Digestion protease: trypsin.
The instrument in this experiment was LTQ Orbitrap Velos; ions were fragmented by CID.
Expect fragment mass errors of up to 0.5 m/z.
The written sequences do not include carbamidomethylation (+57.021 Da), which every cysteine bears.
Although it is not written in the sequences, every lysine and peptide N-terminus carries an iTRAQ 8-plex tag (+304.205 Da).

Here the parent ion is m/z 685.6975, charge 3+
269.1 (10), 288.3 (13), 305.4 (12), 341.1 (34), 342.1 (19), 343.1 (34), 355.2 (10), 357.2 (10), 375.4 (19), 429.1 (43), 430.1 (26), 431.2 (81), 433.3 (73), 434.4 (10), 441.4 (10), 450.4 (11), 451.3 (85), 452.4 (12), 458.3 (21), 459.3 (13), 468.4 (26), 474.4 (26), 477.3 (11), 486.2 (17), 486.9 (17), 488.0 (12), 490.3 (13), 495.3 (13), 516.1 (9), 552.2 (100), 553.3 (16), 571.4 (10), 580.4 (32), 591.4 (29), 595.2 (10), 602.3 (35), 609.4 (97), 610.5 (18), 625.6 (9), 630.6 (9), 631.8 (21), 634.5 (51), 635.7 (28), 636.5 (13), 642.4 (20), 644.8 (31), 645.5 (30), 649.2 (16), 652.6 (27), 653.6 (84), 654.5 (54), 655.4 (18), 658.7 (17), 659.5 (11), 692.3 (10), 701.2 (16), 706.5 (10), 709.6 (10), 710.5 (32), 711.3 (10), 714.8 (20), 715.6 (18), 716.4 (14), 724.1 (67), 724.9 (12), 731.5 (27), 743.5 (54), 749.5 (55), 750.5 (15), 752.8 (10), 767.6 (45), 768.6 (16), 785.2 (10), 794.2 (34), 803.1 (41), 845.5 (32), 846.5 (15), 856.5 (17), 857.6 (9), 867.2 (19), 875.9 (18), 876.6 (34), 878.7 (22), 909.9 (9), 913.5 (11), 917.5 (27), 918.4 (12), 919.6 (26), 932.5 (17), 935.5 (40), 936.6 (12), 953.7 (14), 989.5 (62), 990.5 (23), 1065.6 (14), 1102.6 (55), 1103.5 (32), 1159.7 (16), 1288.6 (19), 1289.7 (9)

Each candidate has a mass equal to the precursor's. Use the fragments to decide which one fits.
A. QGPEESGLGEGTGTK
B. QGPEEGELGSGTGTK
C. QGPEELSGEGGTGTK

Option A, QGPEESGLGEGTGTK.

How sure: 0.99
Marked peaks:
305.4,y3 2+
433.3,b1
434.4,b1 isotope
451.3,y1
452.4,y1 isotope
477.3,y7 2+
490.3,b2
495.3,b7 2+
552.2,b8 2+
580.4,b9 2+
591.4,y3-H2O
609.4,y3
610.5,y3 isotope
644.8,b10 2+
710.5,y4
711.3,y4 isotope
724.1,b12 2+
743.5,b13-H2O 2+
767.6,y5
768.6,y5 isotope
803.1,b14 2+
845.5,b5
846.5,b5 isotope
932.5,b6
989.5,b7
990.5,b7 isotope
1102.6,b8
1103.5,b8 isotope
1159.7,b9
1288.6,b10
1289.7,b10 isotope